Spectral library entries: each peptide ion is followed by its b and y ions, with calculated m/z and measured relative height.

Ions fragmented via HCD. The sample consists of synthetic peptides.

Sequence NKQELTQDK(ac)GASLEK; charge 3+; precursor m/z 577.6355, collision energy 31
147.113	15	y1
243.145	7	b2
276.155	12	y2
357.693	9	b6++
371.204	15	b3
387.721	11	y7++
389.239	9	y3
445.235	2	y8++
476.271	25	y4
500.246	33	b4
509.264	10	y9++
547.309	12	y5
559.788	6	y10++
604.330	100	y6
613.330	23	b5
628.318	5	b11++
714.378	10	b6
774.436	28	y7
889.463	52	y8
957.464	8	b8
1017.521	9	y9
1118.569	7	y10

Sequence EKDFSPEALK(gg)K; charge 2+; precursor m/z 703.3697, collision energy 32
147.113	12	y1
258.145	8	b2
373.172	22	b3
389.251	41	y2
400.237	3	y6++
502.335	17	y3
520.240	6	b4
573.372	19	y4
607.272	7	b5
638.848	16	y10++
702.414	6	y5
799.467	100	y6
833.368	2	b7
886.499	50	y7
904.405	3	b8
1017.489	4	b9
1033.568	28	y8
1148.595	50	y9
1259.627	4	b10

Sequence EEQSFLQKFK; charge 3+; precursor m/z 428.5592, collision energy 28
147.113	22	y1
211.642	4	y3++
259.092	4	b2
275.671	7	y4++
294.181	27	y2
332.213	36	y5++
405.747	38	y6++
422.276	29	y3
449.263	100	y7++
474.183	2	b4
513.293	24	y8++
550.335	53	y4
577.814	4	y9++
663.419	53	y5
810.487	9	y6
897.519	7	y7

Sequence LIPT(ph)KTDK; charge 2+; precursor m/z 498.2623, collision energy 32
147.113	9	y1
227.175	56	b2
262.140	4	y2
363.187	10	y3
385.178	100	y6++
441.720	8	y7++
491.282	10	y4
769.349	58	y6
882.433	2	y7